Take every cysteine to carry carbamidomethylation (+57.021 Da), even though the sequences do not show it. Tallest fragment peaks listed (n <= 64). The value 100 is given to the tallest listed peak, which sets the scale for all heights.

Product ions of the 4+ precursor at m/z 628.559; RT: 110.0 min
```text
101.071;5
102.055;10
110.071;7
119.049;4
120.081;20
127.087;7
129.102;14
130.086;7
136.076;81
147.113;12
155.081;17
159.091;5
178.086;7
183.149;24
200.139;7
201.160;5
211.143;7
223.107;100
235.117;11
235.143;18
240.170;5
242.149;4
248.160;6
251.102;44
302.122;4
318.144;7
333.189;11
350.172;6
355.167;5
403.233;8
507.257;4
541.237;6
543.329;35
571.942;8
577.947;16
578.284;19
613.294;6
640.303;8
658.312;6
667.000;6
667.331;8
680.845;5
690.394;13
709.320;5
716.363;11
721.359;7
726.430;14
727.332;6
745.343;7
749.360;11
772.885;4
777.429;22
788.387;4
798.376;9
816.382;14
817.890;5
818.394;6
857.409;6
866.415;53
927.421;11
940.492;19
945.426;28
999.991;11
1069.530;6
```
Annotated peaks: y1 +K = 147.113, y2 +T = 248.160, y4 +MQ = 507.257, y12++ = 749.360, y13++ +H = 817.890, y14++ +P = 866.415, y14+++ = 577.947, y17++ +GPI = 999.991, y17+++ = 667.000, y18+++ +Y = 721.359, b2 +SY = 251.102, b3 +V = 350.172, y1-H2O = 129.102, y1-NH3 = 130.086, y14-H2O++ = 857.409, b14-NH3++ = 816.382, a2 = 223.107, int(GP-CO) = 127.087, int(GP) = 155.081, int(PI-CO) = 183.149, int(PI) = 211.143, int(PH) = 235.117, int(YGP) = 318.144, imm Q = 101.071, imm H = 110.071, imm F = 120.081, imm Y = 136.076, imm W = 159.091, y14+++ iso1 = 578.284, y17+++ iso1 = 667.331, y13++ iso1 = 818.394
Potential peptides: {"SYVYGPIPHTFDRDWVAMQTK": 0.90}
Mods: none
Molecular formula: C116H167N29O32S
Calculated mass: 2510.2053 Da
Bonds covered: 9 of 20
Precursor neutral mass: 2510.207 Da
Residues the ladder does not order: S1-Y2, G5-I7, T10-A17, M18-Q19
Probably co-isolated: ETDRGVSAEYSFPLWK, 3+, precursor 628.98. Ions: y2 = 333.189, y4 = 543.329, b6 = 658.312, y5 = 690.394, b7 = 745.343, y6 = 777.429, y7 = 940.492, b9 = 945.426, y8 = 1069.530

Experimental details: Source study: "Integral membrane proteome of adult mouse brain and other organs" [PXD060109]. The material is from Mus musculus. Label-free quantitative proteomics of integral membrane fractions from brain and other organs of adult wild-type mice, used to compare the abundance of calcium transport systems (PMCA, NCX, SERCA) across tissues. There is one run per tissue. Experimental condition: genotype: wild type; material: lung; extract: integral membrane fraction (carbonate-extracted); time: adult. Proteolysis: trypsin.